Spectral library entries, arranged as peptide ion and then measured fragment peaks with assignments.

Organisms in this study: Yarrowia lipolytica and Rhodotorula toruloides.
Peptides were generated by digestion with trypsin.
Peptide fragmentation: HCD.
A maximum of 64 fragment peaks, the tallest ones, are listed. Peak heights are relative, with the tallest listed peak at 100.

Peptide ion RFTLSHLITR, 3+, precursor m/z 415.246
110.070	89	immonium H
110.079	2	?
118.085	9	?
147.111	2	?
157.132	4	?
158.092	4	y1-NH3
163.097	3	?
175.118	19	y1
178.314	3	?
179.091	4	?
183.112	3	?
197.102	4	int(SH-CO)
199.180	3	int(LI-CO)
207.087	3	int(SH-H2O)
215.139	3	int(TL)
217.132	3	?
223.154	3	int(HL-CO)
225.097	4	int(SH)
227.174	3	int(LI)
229.117	7	?
251.148	4	int(HL)
259.139	11	y2-NH3
276.165	15	y2
304.176	4	b2
320.200	28	y5^2
348.699	7	?
354.711	3	y6-H2O^2
357.704	26	?
362.697	18	b6-H2O^2
363.716	6	y6^2
371.702	38	b6^2
379.219	4	?
379.718	27	?
387.211	3	b3-H2O
389.249	78	y3
399.234	3	?
405.224	15	b3
409.242	16	p-H2O^3
428.245	8	b7^2
470.784	3	y8^2
474.280	3	?
485.303	3	y4-NH3
490.312	10	a4
502.333	100	y4
512.318	7	?
518.306	20	b4
555.364	4	?
575.331	6	?
577.344	18	a5
583.356	17	?
587.329	29	b5-H2O
588.325	7	?
605.339	83	b5
639.391	14	y5
645.401	2	?
660.376	4	?
661.376	7	?
684.402	6	?
708.412	4	y6-H2O
712.397	31	?
714.407	5	a6
726.423	10	y6
742.398	22	b6
758.429	3	?
P(correct): 0.99